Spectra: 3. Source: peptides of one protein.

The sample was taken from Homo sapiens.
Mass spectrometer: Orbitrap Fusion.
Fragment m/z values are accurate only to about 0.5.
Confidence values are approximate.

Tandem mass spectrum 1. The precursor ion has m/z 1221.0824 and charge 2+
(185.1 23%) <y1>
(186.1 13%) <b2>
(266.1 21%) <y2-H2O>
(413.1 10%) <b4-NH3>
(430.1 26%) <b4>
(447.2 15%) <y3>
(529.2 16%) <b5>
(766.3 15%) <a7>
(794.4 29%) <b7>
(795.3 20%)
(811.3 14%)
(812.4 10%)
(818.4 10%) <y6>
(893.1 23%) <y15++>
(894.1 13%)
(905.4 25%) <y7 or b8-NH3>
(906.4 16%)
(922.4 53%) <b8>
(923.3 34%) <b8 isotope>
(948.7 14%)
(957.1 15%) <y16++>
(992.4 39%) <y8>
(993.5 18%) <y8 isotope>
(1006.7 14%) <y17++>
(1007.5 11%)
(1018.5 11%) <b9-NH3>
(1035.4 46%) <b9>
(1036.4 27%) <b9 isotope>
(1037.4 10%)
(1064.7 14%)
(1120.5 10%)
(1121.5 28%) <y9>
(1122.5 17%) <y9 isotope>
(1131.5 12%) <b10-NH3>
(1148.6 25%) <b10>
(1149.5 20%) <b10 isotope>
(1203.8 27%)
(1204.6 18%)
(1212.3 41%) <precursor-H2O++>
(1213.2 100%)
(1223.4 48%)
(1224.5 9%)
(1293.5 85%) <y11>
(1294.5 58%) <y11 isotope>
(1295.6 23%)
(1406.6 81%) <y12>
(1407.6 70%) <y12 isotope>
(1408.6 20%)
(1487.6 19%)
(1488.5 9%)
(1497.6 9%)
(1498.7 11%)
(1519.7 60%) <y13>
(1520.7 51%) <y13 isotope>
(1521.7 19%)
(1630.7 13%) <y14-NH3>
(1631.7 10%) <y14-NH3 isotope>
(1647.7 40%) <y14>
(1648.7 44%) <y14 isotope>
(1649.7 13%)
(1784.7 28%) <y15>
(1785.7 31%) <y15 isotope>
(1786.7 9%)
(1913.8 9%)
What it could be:
#1 NAEDVQHQILATESSNQEYVR[+10.0083] (0.99)

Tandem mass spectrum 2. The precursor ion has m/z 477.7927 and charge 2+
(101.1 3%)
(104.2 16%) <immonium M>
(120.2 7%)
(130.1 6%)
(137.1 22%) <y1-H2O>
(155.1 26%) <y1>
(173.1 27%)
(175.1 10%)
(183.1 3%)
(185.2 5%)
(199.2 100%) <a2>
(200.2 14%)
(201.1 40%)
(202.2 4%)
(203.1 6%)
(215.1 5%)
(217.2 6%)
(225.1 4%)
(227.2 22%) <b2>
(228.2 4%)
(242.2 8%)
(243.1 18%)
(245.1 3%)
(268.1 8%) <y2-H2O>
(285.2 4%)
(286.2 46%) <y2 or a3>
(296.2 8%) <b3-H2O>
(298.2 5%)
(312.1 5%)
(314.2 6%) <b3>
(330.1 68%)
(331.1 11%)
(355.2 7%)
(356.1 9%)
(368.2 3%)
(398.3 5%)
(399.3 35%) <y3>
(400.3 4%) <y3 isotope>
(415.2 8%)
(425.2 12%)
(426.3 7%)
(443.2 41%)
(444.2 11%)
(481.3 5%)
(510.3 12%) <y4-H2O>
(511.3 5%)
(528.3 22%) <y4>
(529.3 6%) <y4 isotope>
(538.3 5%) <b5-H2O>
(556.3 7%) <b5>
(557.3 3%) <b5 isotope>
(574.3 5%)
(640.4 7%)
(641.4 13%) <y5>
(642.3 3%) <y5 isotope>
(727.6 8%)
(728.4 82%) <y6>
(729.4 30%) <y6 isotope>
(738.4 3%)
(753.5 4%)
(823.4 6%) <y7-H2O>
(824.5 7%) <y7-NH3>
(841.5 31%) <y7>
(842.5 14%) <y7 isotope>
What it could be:
#1 ILSLELMK[+8.0142] (0.99)

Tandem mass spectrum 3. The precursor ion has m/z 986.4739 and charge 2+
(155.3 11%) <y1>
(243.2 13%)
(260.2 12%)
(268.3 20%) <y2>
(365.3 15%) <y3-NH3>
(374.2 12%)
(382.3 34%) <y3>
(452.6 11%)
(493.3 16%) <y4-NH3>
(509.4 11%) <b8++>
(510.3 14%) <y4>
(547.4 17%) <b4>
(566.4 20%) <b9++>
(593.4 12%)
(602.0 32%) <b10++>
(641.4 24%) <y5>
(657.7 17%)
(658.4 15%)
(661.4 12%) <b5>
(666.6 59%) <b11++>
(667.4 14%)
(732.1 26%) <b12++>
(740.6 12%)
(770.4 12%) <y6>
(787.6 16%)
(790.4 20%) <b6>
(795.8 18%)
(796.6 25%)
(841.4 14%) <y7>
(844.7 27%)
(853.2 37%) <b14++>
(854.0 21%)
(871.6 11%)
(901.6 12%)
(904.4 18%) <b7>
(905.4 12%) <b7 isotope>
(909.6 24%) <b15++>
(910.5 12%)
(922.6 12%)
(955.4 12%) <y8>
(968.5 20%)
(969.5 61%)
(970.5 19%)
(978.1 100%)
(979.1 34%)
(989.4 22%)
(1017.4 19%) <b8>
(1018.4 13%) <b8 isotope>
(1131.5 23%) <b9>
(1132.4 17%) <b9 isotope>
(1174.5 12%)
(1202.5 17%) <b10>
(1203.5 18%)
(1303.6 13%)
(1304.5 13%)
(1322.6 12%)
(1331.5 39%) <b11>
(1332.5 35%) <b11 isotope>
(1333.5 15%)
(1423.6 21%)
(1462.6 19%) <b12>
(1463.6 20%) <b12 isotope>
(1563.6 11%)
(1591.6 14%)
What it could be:
#1 NR[+10.0083]EHNENLNAEMQNLK[+8.0142] (0.99)

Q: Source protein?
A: Hyaluronan mediated motility receptor (HMMR, O75330).

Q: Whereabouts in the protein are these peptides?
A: ILSLELMK (165-172), NREHNENLNAEMQNLK (307-322), NAEDVQHQILATESSNQEYVR (490-510).

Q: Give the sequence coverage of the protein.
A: 6% coverage, from 45 of 724 residues.